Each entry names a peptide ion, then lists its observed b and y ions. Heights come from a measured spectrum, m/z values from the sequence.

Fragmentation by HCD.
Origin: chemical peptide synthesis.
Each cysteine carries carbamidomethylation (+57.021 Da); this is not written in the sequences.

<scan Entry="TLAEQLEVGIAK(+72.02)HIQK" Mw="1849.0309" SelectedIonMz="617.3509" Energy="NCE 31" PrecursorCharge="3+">
<mzs>147.113 215.139 263.161 275.171 286.176 388.255 398.737 455.279 483.790 525.314 533.324 543.277 597.846 654.388 663.369 718.417 725.430 782.938 796.468 818.457 874.999 884.472 909.552 941.494 966.573 1065.641 1194.684 1307.768</mzs>
<intensities>14 100 2 9 16 7 5 4 6 20 13 3 4 18 1 13 17 13 47 24 3 12 14 2 63 39 11 10</intensities>
<annotation>"y1" "b2" "y4(2+)" "y2" "b3" "y3" "y6(2+)" "y7(2+)" "y8(2+)" "y4" "y9(2+)" "b5" "y10(2+)" "y11(2+)" "b12(2+)" "y12(2+)" "y5" "y13(2+)" "y6" "y14(2+)" "y15(2+)" "b8" "y7" "b9" "y8" "y9" "y10" "y11"</annotation>
</scan>

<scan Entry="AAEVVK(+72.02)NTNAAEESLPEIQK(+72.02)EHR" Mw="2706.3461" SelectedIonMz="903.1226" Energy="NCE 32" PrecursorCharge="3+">
<mzs>143.081 175.119 272.124 312.178 371.193 385.201 441.220 441.743 470.261 500.259 535.777 554.791 571.296 641.337 654.849 670.377 719.370 769.395 783.892 819.410 854.929 882.479 911.950 962.474 999.511 1019.495 1070.548 1108.575 1119.553 1141.585 1169.088 1218.622 1221.659 1308.691 1437.733 1566.776 1599.786 1637.813 1708.850 1822.893 1923.941</mzs>
<intensities>45 15 78 16 46 1 6 1 13 3 1 29 9 10 1 7 4 14 2 2 3 14 2 3 1 19 3 100 14 2 14 3 8 12 4 5 1 8 2 1 1</intensities>
<annotation>"b2" "y1" "b3" "y2" "b4" "y5(2+)" "y3" "y6(2+)" "b5" "b9(2+)" "b10(2+)" "y8(2+)" "b11(2+)" "y4" "y10(2+)" "b6" "y11(2+)" "y5" "y12(2+)" "y13(2+)" "y14(2+)" "y6" "y15(2+)" "y16(2+)" "b9" "y17(2+)" "b10" "y8" "y18(2+)" "b11" "y19(2+)" "y20(2+)" "y9" "y10" "y11" "y12" "b15" "y13" "y14" "y15" "y16"</annotation>
</scan>

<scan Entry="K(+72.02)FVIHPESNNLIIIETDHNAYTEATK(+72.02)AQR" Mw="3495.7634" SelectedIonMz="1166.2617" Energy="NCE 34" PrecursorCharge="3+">
<mzs>175.119 303.178 348.192 374.215 447.260 560.344 562.790 574.331 605.807 619.812 675.378 676.354 697.403 731.358 732.896 746.416 839.395 875.458 903.916 923.499 960.458 976.506 1017.000 1018.539 1073.542 1124.573 1130.084 1139.569 1144.089 1179.608 1210.606 1238.616 1287.643 1324.649 1351.700 1352.165 1400.691 1461.708 1462.227 1464.785 1469.220 1576.735 1577.869 1677.783 1806.825 1919.909</mzs>
<intensities>16 6 48 10 100 15 2 8 3 31 9 18 42 10 4 21 3 13 5 3 6 33 4 5 3 9 3 30 6 3 41 13 5 45 12 2 30 38 5 14 5 9 3 13 18 14</intensities>
<annotation>"y1" "y2" "b2" "y3" "b3" "b4" "b9(2+)" "y4" "y10(2+)" "b10(2+)" "y5" "b11(2+)" "b5" "y12(2+)" "b12(2+)" "y6" "y14(2+)" "y7" "y15(2+)" "b7" "y16(2+)" "y8" "y17(2+)" "b17(2+)" "y18(2+)" "b9" "y19(2+)" "y9" "b19(2+)" "b20(2+)" "y10" "b10" "y22(2+)" "y11" "b11" "y23(2+)" "y24(2+)" "y12" "b25(2+)" "b12" "y25(2+)" "y13" "b13" "y14" "y15" "y16"</annotation>
</scan>

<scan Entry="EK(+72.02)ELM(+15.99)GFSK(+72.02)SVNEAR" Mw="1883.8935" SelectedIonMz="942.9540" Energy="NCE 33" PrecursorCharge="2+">
<mzs>175.119 246.156 330.166 375.199 459.209 489.242 555.283 572.293 588.310 657.311 675.342 875.458 878.433 923.418 962.490 1109.559 1166.580 1313.615 1426.699 1555.742</mzs>
<intensities>17 23 29 8 28 24 4 5 12 1 39 22 1 2 71 21 100 23 10 10</intensities>
<annotation>"y1" "y2" "b2" "y3" "b3" "y4" "y9(2+)" "b4" "y5" "y11(2+)" "y6" "y7" "y14(2+)" "b7" "y8" "y9" "y10" "y11" "y12" "y13"</annotation>
</scan>

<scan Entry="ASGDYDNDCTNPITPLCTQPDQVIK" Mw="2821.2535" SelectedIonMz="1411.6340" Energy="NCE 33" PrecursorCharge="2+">
<mzs>147.113 494.188 699.404 1088.541 1298.677 1399.725 1609.862</mzs>
<intensities>15 14 73 21 100 36 32</intensities>
<annotation>"y1" "b5" "y6" "y9" "y11" "y12" "y14"</annotation>
</scan>